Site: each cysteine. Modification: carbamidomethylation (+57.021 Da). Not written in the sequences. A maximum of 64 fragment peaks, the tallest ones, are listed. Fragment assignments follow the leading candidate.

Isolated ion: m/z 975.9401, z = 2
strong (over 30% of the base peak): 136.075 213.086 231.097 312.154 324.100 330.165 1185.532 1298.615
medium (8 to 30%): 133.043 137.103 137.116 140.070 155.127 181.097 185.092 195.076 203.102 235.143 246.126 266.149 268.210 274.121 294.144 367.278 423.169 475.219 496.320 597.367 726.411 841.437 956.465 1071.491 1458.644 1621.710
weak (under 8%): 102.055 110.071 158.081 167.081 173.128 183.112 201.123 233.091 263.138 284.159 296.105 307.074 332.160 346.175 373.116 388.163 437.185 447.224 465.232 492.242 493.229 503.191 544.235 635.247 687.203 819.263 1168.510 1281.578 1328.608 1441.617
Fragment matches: {"y1": 155.127, "y2": 268.210, "y3": 367.278, "y4": 496.320, "y5": 597.367, "y6": 726.411, "y7": 841.437, "y8": 956.465, "y9": 1071.491, "y10": 1185.532, "y11": 1298.615, "y12": 1458.644, "y13": 1621.710, "b2": 231.097, "b3": 330.165, "b4": 493.229, "y1-H2O": 137.116, "y10-NH3": 1168.510, "y11-NH3": 1281.578, "y12-NH3": 1441.617, "b2-H2O": 213.086, "b3-H2O": 312.154, "b4-H2O": 475.219, "b5-H2O": 635.247, "a1": 102.055, "a2": 203.102, "a4": 465.232, "int(TV-CO)": 173.128, "int(TV-H2O)": 183.112, "int(TV)": 201.123, "int(VY-CO)": 235.143, "int(CL-CO)": 246.126, "int(VY)": 263.138, "int(CL)": 274.121, "int(YC-CO)": 296.105, "int(YC)": 324.100, "int(CLN)": 388.163, "int(VYC)": 423.169, "int(YCL)": 437.185, "int(CLND)": 503.191, "immonium C(cam)": 133.043, "immonium Y": 136.075}
Peptide: ETVYCLNDDDETEVLK(+8.01)
Certainty: 99%
Explained intensity: 81%; Bond coverage: 14 of 15; Organism: Homo sapiens

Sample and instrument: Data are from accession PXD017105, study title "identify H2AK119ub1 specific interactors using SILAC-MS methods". The sample was obtained from Homo sapiens. Conditions of this sample: strain: HEK293T; material: nuclear extract pull-down; extract: mononucleosome pull-down, in-gel digest; bait: H2AK119ub1 mononucleosome and unmodified H2A mononucleosome mixed. The protein sample was treated with trypsin for digestion. Setup: Q Exactive, HCD.